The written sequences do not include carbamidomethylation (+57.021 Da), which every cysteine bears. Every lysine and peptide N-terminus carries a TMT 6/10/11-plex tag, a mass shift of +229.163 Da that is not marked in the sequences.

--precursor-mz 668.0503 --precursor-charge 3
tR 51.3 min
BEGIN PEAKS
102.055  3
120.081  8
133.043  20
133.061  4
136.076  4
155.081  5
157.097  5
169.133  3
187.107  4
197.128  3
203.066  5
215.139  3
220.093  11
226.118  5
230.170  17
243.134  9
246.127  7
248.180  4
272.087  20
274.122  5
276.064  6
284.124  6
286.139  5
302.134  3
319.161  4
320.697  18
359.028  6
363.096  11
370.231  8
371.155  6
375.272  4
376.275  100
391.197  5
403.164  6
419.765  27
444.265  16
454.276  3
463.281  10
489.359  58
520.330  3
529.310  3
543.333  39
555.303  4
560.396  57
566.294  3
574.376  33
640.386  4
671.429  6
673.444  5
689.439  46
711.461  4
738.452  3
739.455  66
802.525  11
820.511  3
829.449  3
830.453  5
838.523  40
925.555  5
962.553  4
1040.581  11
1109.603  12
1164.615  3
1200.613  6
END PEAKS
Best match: VDVPVVSDCLEALK
Estimated probability: 99%
Formula: C83[13C]8H154N18[15N]2O27S; Monoisotopic mass: 2001.1222 Da; Error: +3.4 ppm; Matched intensity: 72%; Cleavages seen: 12 of 13; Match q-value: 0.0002; Protein: Acetolactate synthase (ilvB, A0A6P1ZJL3); Taxon: Oceanidesulfovibrio marinus; Residues whose order the peaks leave open: V1-D2
Peak annotations:
102.055 → E immonium
133.043 → C(cam) immonium
169.133 → int(VP-CO)
187.107 → int(VS)
197.128 → int(VP)
203.066 → int(SD)
215.139 → int(LE-CO)
230.170 → whole tag
243.134 → int(LE)
246.127 → int(CL-CO)
274.122 → int(CL)
276.064 → int(DC)
284.124 → int(VSD-H2O)
302.134 → int(VSD)
363.096 → int(SDC)
376.275 → y1
403.164 → int(CLE)
444.265 → b2
489.359 → y2
543.333 → b3
560.396 → y3
640.386 → b4
671.429 → y4-H2O
689.439 → y4
711.461 → a5
739.455 → b5
802.525 → y5
820.511 → b6-H2O
838.523 → b6
925.555 → b7
962.553 → y6
1040.581 → b8
1164.615 → y8
1200.613 → b9

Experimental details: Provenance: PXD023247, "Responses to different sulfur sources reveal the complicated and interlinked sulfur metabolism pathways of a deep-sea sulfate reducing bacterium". The sample was obtained from Oceanidesulfovibrio marinus. The sample: run type: fraction series; strain: CS1; material: cells. Proteolysis was carried out with trypsin. Instrument used: Q Exactive Plus. Fragmentation used: HCD.